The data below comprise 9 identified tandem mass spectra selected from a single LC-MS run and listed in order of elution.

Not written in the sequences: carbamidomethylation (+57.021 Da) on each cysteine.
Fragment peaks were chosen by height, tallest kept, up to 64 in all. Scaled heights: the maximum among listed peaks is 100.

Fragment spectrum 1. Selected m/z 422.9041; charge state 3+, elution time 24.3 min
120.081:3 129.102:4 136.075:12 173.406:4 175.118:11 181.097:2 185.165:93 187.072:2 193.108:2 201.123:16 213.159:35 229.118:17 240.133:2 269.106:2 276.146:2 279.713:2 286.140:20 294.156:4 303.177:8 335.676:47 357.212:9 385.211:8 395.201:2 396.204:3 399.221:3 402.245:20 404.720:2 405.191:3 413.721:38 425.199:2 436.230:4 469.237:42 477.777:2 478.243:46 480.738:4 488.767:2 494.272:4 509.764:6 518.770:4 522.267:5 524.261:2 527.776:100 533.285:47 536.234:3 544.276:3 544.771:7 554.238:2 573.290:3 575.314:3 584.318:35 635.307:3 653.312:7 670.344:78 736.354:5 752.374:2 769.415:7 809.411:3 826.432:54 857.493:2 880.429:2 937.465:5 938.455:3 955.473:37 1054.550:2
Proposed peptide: VLVEGVHMVQR (prob. 99%)
Ion assignments: 175.12 y1, 303.18 y2, 402.25 y3, 533.29 y4, 670.34 y5, 335.68 y5++, 769.42 y6, 385.21 y6++, 826.43 y7, 413.72 y7++, 955.47 y8, 478.24 y8++, 1054.55 y9, 527.78 y9++, 584.32 y10++, 213.16 b2, 653.31 y5-NH3, 809.41 y7-NH3, 937.47 y8-H2O, 938.46 y8-NH3, 469.24 y8-H2O++, 518.77 y9-H2O++, 575.31 y10-H2O++, 185.17 a2, 187.07 int. EG, 201.12 int. VE-CO, 229.12 int. VE, 269.11 int. HM, 286.14 int. VEG, 294.16 int. GVH, 399.22 int. LVEG, 425.20 int. GVHM

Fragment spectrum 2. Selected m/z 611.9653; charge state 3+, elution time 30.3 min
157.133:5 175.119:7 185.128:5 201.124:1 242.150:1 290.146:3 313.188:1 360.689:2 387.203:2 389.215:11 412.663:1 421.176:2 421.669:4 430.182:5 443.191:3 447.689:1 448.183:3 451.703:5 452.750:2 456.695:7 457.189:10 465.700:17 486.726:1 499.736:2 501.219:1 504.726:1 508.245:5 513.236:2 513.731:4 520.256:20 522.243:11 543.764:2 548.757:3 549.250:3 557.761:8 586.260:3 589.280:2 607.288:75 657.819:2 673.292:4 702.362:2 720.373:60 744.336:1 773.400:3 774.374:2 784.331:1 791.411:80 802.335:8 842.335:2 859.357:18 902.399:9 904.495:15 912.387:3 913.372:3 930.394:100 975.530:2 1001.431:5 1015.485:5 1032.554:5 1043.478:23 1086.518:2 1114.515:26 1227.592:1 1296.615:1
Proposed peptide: ADRENSEGAIALSMVDR (prob. 99%)
Ion assignments: 175.12 y1, 290.15 y2, 389.22 y3, 520.26 y4, 607.29 y5, 720.37 y6, 360.69 y6++, 791.41 y7, 904.50 y8, 452.75 y8++, 975.53 y9, 1032.55 y10, 586.26 b5, 673.29 b6, 802.34 b7, 859.36 b8, 430.18 b8++, 930.39 b9, 465.70 b9++, 1043.48 b10, 522.24 b10++, 1114.52 b11, 557.76 b11++, 1227.59 b12, 657.82 b13++, 589.28 y5-H2O, 702.36 y6-H2O, 773.40 y7-H2O, 387.20 y7-H2O++, 784.33 b7-H2O, 842.34 b8-NH3, 421.18 b8-H2O++, 421.67 b8-NH3++, 912.39 b9-H2O, 913.37 b9-NH3, 456.70 b9-H2O++, 457.19 b9-NH3++, 513.24 b10-H2O++, 513.73 b10-NH3++, 548.76 b11-H2O++, 549.25 b11-NH3++, 1296.62 b13-H2O, 902.40 a9, 1015.49 a10, 1086.52 a11, 157.13 int. AI-CO, 185.13 int. AI, 201.12 int. LS, 242.15 int. GAI, 313.19 int. GAIA

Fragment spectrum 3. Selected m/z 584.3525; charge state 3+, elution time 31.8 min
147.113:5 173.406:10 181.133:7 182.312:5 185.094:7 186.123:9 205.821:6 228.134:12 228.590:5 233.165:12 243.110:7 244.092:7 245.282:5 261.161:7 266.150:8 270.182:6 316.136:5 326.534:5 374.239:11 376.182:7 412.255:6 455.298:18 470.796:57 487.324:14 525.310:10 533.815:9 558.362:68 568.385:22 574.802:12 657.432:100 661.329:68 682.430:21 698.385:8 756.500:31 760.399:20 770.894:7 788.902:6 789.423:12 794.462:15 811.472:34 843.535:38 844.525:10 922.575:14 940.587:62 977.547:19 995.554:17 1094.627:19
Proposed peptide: GKGIVLNEPSVVAINIK (prob. 99%)
Ion assignments: 147.11 y1, 374.24 y3, 487.32 y4, 558.36 y5, 657.43 y6, 756.50 y7, 843.54 y8, 940.59 y9, 470.80 y9++, 186.12 b2, 455.30 b5, 568.39 b6, 682.43 b7, 811.47 b8, 995.55 b10, 1094.63 b11, 922.58 y9-H2O, 977.55 b10-H2O, 794.46 b16-NH3++, 185.09 int. PS, 228.13 int. LN, 244.09 int. NE, 270.18 int. GIV, 412.26 int. AINI

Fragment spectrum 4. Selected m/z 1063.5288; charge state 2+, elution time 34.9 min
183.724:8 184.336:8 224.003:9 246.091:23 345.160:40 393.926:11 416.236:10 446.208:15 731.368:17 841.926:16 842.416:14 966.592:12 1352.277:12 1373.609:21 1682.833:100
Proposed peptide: MNVVPVINENDAVANEEIR (prob. 90%)
Ion assignments: 731.37 y6, 1682.83 y15, 841.93 y15++, 246.09 b2, 345.16 b3

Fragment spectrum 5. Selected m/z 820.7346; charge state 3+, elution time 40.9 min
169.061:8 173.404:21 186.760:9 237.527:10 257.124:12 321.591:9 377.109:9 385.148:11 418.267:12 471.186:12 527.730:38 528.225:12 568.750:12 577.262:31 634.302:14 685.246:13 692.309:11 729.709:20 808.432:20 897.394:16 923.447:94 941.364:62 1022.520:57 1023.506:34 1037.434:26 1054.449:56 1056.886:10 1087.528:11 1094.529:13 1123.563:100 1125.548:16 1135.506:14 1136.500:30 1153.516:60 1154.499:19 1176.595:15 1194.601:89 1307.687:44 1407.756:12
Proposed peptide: QQPDANDGDIVIATVDDQFGTIK (prob. 90%)
Ion assignments: 418.27 y4, 923.45 y8, 1022.52 y9, 1123.56 y10, 1194.60 y11, 1307.69 y12, 257.12 b2, 941.36 b9, 1054.45 b10, 1153.52 b11, 1176.60 y11-H2O, 1135.51 b11-H2O, 1136.50 b11-NH3

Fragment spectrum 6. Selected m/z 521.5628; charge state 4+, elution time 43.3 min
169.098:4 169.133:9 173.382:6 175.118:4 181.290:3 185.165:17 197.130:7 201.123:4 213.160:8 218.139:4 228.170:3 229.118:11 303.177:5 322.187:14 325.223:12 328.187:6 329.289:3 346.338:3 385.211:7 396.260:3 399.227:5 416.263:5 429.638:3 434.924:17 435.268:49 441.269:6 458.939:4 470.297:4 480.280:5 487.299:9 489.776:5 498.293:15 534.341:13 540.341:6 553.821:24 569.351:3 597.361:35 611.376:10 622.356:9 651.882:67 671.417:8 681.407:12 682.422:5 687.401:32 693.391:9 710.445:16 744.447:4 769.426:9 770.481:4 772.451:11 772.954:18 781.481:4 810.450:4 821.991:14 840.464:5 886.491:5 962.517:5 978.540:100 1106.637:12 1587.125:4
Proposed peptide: LVVEVGIAPVKPAEFVIFR (prob. 99%)
Ion assignments: 175.12 y1, 322.19 y2, 435.27 y3, 218.14 y3++, 534.34 y4, 681.41 y5, 810.45 y6, 978.54 y8, 489.78 y8++, 1106.64 y9, 553.82 y9++, 651.88 y11++, 434.92 y11+++, 687.40 y12++, 772.45 y14++, 821.99 y15++, 213.16 b2, 441.27 b4, 540.34 b5, 597.36 b6, 710.45 b7, 781.48 b8, 185.17 a2, 169.10 int. AP, 169.13 int. PV-CO, 197.13 int. PV, 201.12 int. VE-CO, 228.17 int. VK, 229.12 int. VE, 325.22 int. PVK, 328.19 int. VVE, 385.21 int. VEVG, 396.26 int. APVK, 399.23 int. EVGI, 622.36 int. PVKPAE, 772.95 y14++ 13C
Likely co-fragmented peptide: GQGALDHLVALALAGR [z=3] - 303.18 y3, 416.26 y4, 487.30 y5, 671.42 y7

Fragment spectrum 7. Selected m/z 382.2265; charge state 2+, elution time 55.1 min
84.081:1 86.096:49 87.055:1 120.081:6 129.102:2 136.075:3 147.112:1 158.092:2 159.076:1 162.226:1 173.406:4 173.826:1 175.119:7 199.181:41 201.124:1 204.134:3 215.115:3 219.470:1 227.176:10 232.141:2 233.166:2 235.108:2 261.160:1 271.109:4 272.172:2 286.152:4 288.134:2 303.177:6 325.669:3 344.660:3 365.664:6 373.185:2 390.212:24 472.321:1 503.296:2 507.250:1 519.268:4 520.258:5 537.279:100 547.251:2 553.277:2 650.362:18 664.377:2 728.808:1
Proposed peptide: IIFSAGR (prob. 99%)
Ion assignments: 175.12 y1, 232.14 y2, 303.18 y3, 390.21 y4, 537.28 y5, 650.36 y6, 227.18 b2, 158.09 y1-NH3, 215.12 y2-NH3, 286.15 y3-NH3, 373.19 y4-NH3, 519.27 y5-H2O, 520.26 y5-NH3, 199.18 a2, 159.08 int. SA, 233.17 int. IF-CO, 235.11 int. FS, 261.16 int. IF, 86.10 immonium L/I, 120.08 immonium F

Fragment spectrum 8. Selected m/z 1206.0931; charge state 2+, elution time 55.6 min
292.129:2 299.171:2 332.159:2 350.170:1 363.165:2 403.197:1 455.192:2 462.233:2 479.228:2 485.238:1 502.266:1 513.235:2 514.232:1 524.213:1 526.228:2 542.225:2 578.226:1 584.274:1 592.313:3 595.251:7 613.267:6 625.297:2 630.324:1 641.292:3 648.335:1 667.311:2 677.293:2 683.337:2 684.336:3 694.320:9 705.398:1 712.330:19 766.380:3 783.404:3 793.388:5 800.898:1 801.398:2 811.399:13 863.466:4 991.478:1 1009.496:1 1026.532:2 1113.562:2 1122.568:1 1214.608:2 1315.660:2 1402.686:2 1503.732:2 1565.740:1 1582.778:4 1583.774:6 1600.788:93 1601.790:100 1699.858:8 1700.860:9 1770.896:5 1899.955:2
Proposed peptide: VSYYQAVPTSTTSYGTIINSMK (prob. 99%)
Ion assignments: 479.23 y4, 592.31 y5, 705.40 y6, 863.47 y8, 1026.53 y9, 1113.56 y10, 1214.61 y11, 1315.66 y12, 1402.69 y13, 1503.73 y14, 1600.79 y15, 800.90 y15++, 1699.86 y16, 1770.90 y17, 350.17 b3, 513.24 b4, 641.29 b5, 712.33 b6, 811.40 b7, 1009.50 b9, 1582.78 y15-H2O, 1583.77 y15-NH3, 332.16 b3-H2O, 694.32 b6-H2O, 793.39 b7-H2O, 485.24 a4, 684.34 a6, 783.40 a7, 292.13 int. YQ, 299.17 int. QAV, 363.17 int. YQA, 455.19 int. YYQ, 462.23 int. YQAV, 526.23 int. YYQA, 542.23 int. SYYQ, 801.40 y15++ 13C, 1601.79 y15 13C, 1700.86 y16 13C

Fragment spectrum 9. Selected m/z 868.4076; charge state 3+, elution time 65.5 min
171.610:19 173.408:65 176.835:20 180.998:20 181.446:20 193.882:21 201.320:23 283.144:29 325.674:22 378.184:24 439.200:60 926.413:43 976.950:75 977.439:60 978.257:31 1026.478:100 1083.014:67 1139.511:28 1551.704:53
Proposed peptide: YFQIVTGNEPSYDHWLEYVKD (prob. 90%)
Ion assignments: 1551.70 y12, 926.41 y15++, 976.95 y16++, 1026.48 y17++, 1083.01 y18++, 439.20 b3, 283.14 a2

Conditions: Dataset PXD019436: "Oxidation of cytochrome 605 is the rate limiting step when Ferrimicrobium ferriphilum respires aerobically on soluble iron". The specimen is from Ferrimicrobium acidiphilum DSM 19497. Proteolysis was carried out with trypsin. The instrument was Orbitrap Fusion, and the fragmentation method was HCD.